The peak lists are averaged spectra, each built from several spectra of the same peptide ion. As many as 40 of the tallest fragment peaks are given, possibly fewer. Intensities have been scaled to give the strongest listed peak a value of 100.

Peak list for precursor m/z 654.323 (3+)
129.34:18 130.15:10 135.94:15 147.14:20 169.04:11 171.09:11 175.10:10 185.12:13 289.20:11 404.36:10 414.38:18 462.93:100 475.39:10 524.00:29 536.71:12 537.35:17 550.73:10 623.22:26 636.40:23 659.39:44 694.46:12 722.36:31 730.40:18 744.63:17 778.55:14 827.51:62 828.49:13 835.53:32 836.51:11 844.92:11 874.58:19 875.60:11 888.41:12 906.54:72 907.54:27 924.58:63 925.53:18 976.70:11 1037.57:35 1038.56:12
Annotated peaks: [(147.14, "y(1)+"), (289.20, "y(3)+"), (404.36, "y(4)+"), (475.39, "y(5)+"), (659.39, "y(7)+"), (730.40, "y(8)+"), (827.51, "y(9)+"), (414.38, "y(9)++"), (924.58, "y(10)+"), (462.93, "y(10)++"), (623.22, "b(8)+"), (722.36, "b(9)+"), (835.53, "b(10)+"), (906.54, "b(11)+"), (1037.57, "b(12)+"), (828.49, "y(9)+ iso1"), (836.51, "b(10)+ iso1"), (925.53, "y(10)+ iso1"), (1038.56, "b(12)+ iso1")]
Top candidate: AGDGGHGAVLAMPPAPSADAAK [99%]
PTMs: none
Chemical formula: C83H133N25O28S
Calculated mass: 1959.9473 Da
Bonds covered: 12 of 21

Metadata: The material is from Zea mays. The fragments were produced by HCD. Fragment tolerance: 0.5 m/z.